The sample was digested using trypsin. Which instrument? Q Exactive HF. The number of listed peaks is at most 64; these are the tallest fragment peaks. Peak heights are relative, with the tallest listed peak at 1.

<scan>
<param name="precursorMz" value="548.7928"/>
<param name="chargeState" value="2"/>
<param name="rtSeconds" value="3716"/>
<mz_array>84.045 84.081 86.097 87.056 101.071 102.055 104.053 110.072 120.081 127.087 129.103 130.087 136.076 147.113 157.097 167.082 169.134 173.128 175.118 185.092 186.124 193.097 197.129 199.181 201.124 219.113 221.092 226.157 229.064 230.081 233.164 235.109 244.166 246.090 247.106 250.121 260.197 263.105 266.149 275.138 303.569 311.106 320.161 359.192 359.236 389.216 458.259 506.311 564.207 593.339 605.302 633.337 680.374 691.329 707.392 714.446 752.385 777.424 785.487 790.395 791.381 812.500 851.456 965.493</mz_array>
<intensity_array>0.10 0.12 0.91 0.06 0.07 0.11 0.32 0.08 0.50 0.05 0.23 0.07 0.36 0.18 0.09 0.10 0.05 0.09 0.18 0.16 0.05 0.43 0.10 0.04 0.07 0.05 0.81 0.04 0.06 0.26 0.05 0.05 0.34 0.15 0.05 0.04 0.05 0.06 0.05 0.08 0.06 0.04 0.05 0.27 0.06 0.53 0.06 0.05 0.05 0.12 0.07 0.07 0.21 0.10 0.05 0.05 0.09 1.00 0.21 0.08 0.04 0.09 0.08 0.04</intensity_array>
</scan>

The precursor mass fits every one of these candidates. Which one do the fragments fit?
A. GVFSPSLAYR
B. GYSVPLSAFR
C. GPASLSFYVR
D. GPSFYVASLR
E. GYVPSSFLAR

Result: E, GYVPSSFLAR. For the b and y ions, the match counts are 2 for A, 3 for B, 1 for C, 1 for D and 9 for E.

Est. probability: 99%
Peak labels:
86.097 → L/I immonium
120.081 → F immonium
136.076 → Y immonium
157.097 → int. PS-CO
167.082 → int. PS-H2O
169.134 → int. VP-CO
175.118 → y1
185.092 → int. PS
193.097 → a2
197.129 → int. VP
221.092 → b2
235.109 → int. SF
320.161 → b3
359.236 → y3
389.216 → y7++
506.311 → y4
593.339 → y5
680.374 → y6
777.424 → y7